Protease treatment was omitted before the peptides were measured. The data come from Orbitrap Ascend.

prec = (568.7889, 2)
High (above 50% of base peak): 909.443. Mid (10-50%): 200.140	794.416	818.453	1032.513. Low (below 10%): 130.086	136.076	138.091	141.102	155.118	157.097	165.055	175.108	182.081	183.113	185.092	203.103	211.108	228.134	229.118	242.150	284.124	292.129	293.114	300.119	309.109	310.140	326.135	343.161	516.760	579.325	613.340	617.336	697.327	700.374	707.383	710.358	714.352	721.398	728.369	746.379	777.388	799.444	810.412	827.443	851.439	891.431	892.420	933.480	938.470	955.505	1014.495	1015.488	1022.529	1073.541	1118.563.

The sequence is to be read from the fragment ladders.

The 2+ precursor ion, m/z 568.7889, has neutral mass 1135.563 Da.

The y series goes from the C-terminus, and its starting value is water plus a proton (19.018):
y1 182.081: +163.063 = Y
y2 310.140: +128.059 = Q
y4 579.325: +269.185 = a gap that could be L/I + R
y5 707.383: +128.058 = Q
y6 794.416: +87.033 = S
y7 909.443: +115.027 = D
y8 1022.529: +113.086 = L/I
The whole peptide (MH+) lies 114.04 above the last y ion, matching N

Stepping through the b ions from the N-terminus, beginning from a proton (1.007):
b2 228.134: +227.127 = a gap that could be A + R, or L/I + N, or Q + V
b3 343.161: +115.027 = D
b(n) 714.352: +371.191 = an open gap
b(n) 827.443: +113.091 = L/I
b(n) 955.505: +128.062 = Q
Gap from the last b ion to MH+ - H2O: 163.05 = Y

Between the cleavages of b 714.352 and y 579.325, by the precursor mass: 156.10 = R

Matched to NLDSQRLQY, 1135.562 Da calc. Telling L from I takes more than these masses.

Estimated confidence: 0.99
Annotated peaks:
136.08	immonium Y
182.08	y(1)
200.14	a(2)
211.11	b(2)-NH3
228.13	b(2)
229.12	internal-LD
242.15	internal-LQ
292.13	y(2)-H2O
293.11	y(2)-NH3
310.14	y(2)
326.14	b(3)-NH3
343.16	b(3)
579.33	y(4)
697.33	b(6)-NH3
707.38	y(5)
714.35	b(6)
777.39	y(6)-NH3
794.42	y(6)
799.44	a(7)
810.41	b(7)-NH3
827.44	b(7)
891.43	y(7)-H2O
892.42	y(7)-NH3
909.44	y(7)
938.47	b(8)-NH3
955.51	b(8)
1022.53	y(8)